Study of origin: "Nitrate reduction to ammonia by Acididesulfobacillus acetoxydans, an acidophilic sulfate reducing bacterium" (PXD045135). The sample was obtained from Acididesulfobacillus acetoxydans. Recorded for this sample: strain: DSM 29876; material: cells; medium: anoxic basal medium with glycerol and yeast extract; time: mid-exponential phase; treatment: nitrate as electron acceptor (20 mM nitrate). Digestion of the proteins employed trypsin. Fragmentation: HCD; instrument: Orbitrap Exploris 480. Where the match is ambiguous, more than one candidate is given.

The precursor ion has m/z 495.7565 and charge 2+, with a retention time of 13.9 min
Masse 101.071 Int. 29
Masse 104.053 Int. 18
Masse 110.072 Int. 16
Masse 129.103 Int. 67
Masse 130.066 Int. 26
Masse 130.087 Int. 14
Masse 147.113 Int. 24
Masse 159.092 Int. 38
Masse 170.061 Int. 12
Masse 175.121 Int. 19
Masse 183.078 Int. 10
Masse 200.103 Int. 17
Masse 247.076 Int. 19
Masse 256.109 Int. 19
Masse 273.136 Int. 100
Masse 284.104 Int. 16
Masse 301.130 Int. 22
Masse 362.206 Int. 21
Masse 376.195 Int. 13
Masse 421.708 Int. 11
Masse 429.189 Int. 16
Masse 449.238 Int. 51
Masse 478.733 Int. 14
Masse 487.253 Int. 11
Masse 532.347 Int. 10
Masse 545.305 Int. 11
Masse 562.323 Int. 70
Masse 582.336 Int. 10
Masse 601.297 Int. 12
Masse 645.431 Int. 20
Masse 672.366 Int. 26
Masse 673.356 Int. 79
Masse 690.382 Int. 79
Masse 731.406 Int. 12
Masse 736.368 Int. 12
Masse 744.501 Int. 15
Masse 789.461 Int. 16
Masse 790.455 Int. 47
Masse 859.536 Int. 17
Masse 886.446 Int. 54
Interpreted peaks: 273.14 [a2], 673.36 [y6-NH3], 690.38 [y6], 562.32 [y5], 129.10 [y1-H2O], 449.24 [y4], 159.09 [Imm-W], 101.07 [Imm-Q], 672.37 [y6-H2O], 147.11 [y1], 301.13 [b2], 362.21 [y3], 284.10 [b2-NH3], 429.19 [b3], 130.09 [y1-NH3]
ID: NWQLSSQK (99%)
Elemental formula: C43H67N13O14
Calculated monoisotopic mass: 989.4930 Da
Precursor mass error: +5.4 ppm
Explained intensity: 60%
Protein match: DNA helicase II (DEACI_2538, A0A8S0WPQ5)
Residues: 123-130
Organism: Acididesulfobacillus acetoxydans